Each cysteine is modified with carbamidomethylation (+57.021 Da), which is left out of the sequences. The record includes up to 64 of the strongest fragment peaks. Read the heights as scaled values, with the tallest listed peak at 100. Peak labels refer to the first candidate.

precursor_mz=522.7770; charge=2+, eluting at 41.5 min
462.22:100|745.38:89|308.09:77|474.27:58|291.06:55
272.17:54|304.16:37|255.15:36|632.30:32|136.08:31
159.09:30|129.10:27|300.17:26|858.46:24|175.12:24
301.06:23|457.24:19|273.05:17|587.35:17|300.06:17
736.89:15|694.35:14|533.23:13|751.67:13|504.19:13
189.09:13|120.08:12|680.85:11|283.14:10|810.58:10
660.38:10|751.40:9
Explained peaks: y1 +R = 175.12 | y2 +E = 304.16 | y4 +ND = 533.23 | y5 +V = 632.30 | y6 +L = 745.38 | y7 +L = 858.46 | b2 +WL = 300.17 | a2 = 272.17 | imm W = 159.09
Rank 1: WLLVNDER (confidence 0.99)
Calculated monoisotopic mass: 1043.5400 Da; Explained intensity: 35%; Order not shown by the fragments: N5-D6

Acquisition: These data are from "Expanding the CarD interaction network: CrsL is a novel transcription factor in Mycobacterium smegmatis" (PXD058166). Sample organism: Mycolicibacterium smegmatis. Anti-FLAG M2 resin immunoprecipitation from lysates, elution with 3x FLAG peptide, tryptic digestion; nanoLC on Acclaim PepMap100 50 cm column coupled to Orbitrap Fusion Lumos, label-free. Sample details: material: cells; genotype: wild type (untagged); time: stationary phase (24 h); medium: Middlebrook 7H9 with 0.2% glycerol and 0.05% Tween 80; extract: anti-FLAG immunoprecipitation eluate. enzyme=trypsin. Acquisition: HCD on Orbitrap Fusion Lumos.